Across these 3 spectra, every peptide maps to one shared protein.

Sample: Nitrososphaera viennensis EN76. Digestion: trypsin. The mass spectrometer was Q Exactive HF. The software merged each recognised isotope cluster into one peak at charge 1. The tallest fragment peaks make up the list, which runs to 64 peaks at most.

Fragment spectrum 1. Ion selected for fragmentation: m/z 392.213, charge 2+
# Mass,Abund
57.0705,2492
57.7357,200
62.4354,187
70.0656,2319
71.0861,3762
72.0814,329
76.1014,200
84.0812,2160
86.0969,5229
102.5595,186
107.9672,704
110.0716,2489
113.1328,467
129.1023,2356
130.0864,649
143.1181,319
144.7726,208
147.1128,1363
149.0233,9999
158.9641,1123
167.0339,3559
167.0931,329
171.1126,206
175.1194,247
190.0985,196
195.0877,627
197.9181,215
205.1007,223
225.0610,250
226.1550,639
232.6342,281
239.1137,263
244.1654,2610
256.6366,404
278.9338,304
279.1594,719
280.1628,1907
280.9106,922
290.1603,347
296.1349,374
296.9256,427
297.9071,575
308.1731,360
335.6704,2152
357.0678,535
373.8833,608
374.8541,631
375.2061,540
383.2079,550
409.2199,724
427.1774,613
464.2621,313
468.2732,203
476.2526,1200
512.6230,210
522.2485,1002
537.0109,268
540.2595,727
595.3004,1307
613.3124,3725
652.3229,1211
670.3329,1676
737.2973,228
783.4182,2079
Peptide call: LGHTMPK (secure)
Fragment annotation: immonium L/I = 86.0969, y5 = 613.3124, y2 = 244.1654, immonium H = 110.0716, y1-H2O = 129.1023, immonium P = 70.0656, immonium K-NH3 = 84.0812, y6++ = 335.6704, prec = 783.4182, y6 = 670.3329, y1 = 147.1128, y5-H2O = 595.3004, y6-H2O = 652.3229, y4 = 476.2526, b5-H2O = 522.2485, b5 = 540.2595, b4 = 409.2199, y1-NH3 = 130.0864, y2-H2O = 226.1550, internal GH = 195.0877, internal GHTM = 427.1774, prec-H2O++ = 383.2079, y3 = 375.2061, internal GHT = 296.1349, b3 = 308.1731, b3-H2O = 290.1603, internal GH-CO = 167.0931, a2 = 143.1181, internal HT = 239.1137, b2 = 171.1126

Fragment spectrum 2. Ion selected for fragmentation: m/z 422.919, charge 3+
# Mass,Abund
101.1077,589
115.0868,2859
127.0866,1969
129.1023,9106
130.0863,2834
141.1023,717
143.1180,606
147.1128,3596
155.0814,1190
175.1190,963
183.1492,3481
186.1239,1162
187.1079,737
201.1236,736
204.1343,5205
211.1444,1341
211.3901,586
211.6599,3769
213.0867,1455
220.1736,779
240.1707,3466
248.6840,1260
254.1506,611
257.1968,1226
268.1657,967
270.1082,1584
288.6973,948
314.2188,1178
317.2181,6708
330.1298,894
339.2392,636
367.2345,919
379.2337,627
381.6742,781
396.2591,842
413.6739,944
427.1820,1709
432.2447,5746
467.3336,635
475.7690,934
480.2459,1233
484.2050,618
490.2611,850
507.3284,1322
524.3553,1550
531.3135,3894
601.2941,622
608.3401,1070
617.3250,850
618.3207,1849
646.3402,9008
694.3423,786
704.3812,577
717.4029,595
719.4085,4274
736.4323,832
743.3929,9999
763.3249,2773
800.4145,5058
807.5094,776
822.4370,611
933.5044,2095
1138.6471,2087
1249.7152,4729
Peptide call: KKPIGPDVDLGK (secure)
Fragment annotation: y7 = 743.3929, b2++ = 129.1023, y6 = 646.3402, y3 = 317.2181, y4 = 432.2447, y2 = 204.1343, y8 = 800.4145, b7-NH3 = 719.4085, y5 = 531.3135, y1 = 147.1128, internal PI-CO = 183.1492, b2-NH3 = 240.1707, y1-NH3 = 130.0863, b9-NH3 = 933.5044, y11 = 1138.6471, internal GP-CO = 127.0866, internal PDVD = 427.1820, internal GPD = 270.1082, b5 = 524.3553, internal PD = 213.0867, internal PI = 211.1444, b5-NH3 = 507.3284, internal PIGPD = 480.2459, b2 = 257.1968, internal GP = 155.0814, y2-H2O = 186.1239, internal PIG = 268.1657, b9++ = 475.7690, internal DVD = 330.1298, internal KPIG = 396.2591, b7 = 736.4323, y2-NH3 = 187.1079, internal KPI = 339.2392, b4 = 467.3336, a1 = 101.1077

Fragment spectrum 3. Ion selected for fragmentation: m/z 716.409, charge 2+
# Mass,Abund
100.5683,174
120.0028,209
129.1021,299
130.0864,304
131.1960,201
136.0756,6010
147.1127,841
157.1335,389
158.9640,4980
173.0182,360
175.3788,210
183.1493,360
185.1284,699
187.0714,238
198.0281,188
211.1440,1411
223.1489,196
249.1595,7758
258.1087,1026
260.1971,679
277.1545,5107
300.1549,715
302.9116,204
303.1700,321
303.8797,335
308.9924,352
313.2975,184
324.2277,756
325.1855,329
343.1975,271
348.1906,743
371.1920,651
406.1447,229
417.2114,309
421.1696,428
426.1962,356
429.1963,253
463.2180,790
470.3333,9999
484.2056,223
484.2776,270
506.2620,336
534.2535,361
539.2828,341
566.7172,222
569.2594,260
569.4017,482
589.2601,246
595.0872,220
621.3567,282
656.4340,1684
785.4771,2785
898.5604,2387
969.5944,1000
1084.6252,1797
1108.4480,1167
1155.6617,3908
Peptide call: YLADALESVPLIK (secure)
Fragment annotation: y4 = 470.3333, a2 = 249.1595, immonium Y = 136.0756, b2 = 277.1545, y11 = 1155.6617, y7 = 785.4771, y8 = 898.5604, y10 = 1084.6252, y6 = 656.4340, internal PL = 211.1440, internal ADA = 258.1087, y9 = 969.5944, y1 = 147.1127, b4 = 463.2180, internal PLI = 324.2277, b3 = 348.1906, internal LAD = 300.1549, internal LA = 185.1284, y2 = 260.1971, internal LADA = 371.1920, y5 = 569.4017, internal LA-CO = 157.1335, b5 = 534.2535, internal PL-CO = 183.1493, a5 = 506.2620, y1-NH3 = 130.0864, y1-H2O = 129.1021, internal DALE = 429.1963, internal AD = 187.0714

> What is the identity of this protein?
AAA family ATPase, CDC48 subfamily protein (cdc48-6, A0A060HU21).

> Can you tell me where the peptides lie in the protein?
YLADALESVPLIK (112-124), LGHTMPK (479-485), KKPIGPDVDLGK (634-645).

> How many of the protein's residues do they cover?
4% (32 of 722 residues).